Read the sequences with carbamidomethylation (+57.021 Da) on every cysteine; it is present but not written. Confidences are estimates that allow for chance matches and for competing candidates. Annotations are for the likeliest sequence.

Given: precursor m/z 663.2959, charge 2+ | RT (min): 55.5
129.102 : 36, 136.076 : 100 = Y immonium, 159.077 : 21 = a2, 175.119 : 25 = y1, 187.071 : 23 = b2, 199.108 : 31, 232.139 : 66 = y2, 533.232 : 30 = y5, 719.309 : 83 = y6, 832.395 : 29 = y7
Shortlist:
1. GEGSYLWDADGR	90%
Mass error: +6.7 ppm
Matched intensity: 85%
Precursor neutral mass: 1324.577 Da
Residues the ladder does not order: G1-E2, G3-Y5, D8-D10

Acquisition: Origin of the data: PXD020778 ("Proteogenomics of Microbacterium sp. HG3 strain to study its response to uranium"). In terms of species, the sample is from Microbacterium sp. Sample details: strain: HG3. The enzyme used for digestion was trypsin. Acquired on Q Exactive HF.